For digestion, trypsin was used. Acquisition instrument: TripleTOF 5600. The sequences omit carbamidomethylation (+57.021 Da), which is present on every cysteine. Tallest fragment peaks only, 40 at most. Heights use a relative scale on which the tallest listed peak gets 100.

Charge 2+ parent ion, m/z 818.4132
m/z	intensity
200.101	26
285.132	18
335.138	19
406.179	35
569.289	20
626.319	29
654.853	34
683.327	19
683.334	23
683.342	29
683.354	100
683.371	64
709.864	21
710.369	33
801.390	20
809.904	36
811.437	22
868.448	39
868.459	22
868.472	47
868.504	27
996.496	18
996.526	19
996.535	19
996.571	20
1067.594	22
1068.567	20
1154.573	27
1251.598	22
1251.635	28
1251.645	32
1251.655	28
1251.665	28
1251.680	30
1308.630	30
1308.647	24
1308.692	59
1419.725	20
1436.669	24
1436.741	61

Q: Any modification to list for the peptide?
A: None to report.

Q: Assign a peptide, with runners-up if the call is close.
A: AQQGPSAQGKPTYFR
ID confidence: confident

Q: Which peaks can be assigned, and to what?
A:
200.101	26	b2
285.132	18	?
335.138	19	?
406.179	35	?
569.289	20	y10-NH3^2
626.319	29	y11^2
654.853	34	?
683.327	19	?
683.334	23	?
683.342	29	?
683.354	100	y5
683.371	64	?
709.864	21	y13-H2O^2
710.369	33	y13-H2O^2 iso1
801.390	20	?
809.904	36	precursor-NH3^2
811.437	22	y6
868.448	39	?
868.459	22	?
868.472	47	y7
868.504	27	?
996.496	18	?
996.526	19	y8
996.535	19	?
996.571	20	?
1067.594	22	?
1068.567	20	?
1154.573	27	y10
1251.598	22	?
1251.635	28	?
1251.645	32	y11
1251.655	28	?
1251.665	28	?
1251.680	30	?
1308.630	30	?
1308.647	24	?
1308.692	59	y12
1419.725	20	y13-NH3
1436.669	24	?
1436.741	61	y13

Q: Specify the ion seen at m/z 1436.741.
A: Identity of m/z 1436.741: y13 - the last 13 residues (QGPSAQGKPTYFR), charge 1+.